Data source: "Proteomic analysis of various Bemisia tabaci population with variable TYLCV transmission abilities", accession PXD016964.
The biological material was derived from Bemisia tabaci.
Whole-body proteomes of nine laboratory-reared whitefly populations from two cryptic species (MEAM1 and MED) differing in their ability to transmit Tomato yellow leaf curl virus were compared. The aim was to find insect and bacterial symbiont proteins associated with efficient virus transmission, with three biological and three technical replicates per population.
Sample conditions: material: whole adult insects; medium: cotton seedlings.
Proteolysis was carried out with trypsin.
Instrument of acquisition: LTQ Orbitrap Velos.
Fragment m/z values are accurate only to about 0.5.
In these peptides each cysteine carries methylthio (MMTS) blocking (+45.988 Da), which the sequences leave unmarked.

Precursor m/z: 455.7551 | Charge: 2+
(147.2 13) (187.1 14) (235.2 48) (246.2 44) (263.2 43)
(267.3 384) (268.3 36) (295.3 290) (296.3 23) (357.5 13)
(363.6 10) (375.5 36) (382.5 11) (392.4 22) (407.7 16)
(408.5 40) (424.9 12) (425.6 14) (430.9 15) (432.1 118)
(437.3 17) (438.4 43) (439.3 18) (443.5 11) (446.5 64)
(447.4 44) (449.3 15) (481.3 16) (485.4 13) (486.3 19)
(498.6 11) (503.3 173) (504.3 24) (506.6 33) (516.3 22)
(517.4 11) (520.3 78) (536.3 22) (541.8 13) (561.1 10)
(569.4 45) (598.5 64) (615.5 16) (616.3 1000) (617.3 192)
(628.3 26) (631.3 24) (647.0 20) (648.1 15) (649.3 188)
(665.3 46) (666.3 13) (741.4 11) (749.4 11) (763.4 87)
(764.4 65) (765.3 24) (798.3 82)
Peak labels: y(5) (616.3), a(2) (267.3), b(2) (295.3), y(5) isotope (617.3), y(4) (503.3), y(6) (763.4), b(6) (764.4), y(5)-18 (598.5), b(5) (665.3), y(2) (246.2), b(6) isotope (765.3), y(4) isotope (504.3), b(4) (536.3), b(5) isotope (666.3)
Proposed sequence: FFIQEVK
Posterior probability: 0.99
Alternatives: none
Chemical formula: C45H67N9O11
Error: -0.4 ppm
Matched intensity: 64%
Bond coverage: 6 of 6
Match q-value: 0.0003
Source protein: Mitochondrial import receptor subunit TOM20 (BEMITA_LOCUS11952, A0A9P0F9C4)
Organism: Bemisia tabaci
Measured neutral mass: 909.496 Da
Order not shown by the fragments: none